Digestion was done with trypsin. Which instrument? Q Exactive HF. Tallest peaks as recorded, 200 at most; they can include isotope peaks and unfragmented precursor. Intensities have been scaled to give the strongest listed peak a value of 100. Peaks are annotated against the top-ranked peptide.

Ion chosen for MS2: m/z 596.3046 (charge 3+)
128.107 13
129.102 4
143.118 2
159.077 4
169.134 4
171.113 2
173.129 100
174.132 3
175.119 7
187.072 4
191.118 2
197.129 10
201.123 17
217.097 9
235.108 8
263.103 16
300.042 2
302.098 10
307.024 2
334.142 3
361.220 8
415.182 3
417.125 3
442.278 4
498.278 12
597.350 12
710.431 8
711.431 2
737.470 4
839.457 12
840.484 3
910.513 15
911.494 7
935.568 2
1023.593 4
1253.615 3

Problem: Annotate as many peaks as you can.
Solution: 175.119: y1, 361.220: y3, 498.278: y4, 710.431: y6, 910.513: y8, 1023.593: y9, 201.123: b2, 173.129: a2, 159.077: DA-CO internal, 187.072: DA internal, 235.108: FD-CO internal, 263.103: FD internal, 302.098: DAD internal, 334.142: FDA internal, 415.182: ADDL internal, 417.125: DADD internal, 174.132: a2 isotope, 711.431: y6 isotope

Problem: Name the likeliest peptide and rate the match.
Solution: TVFDADDLAELVHSVR (99%)

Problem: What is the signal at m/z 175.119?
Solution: Peak at m/z 175.119, assigned y1: the last residue (R), charge 1+.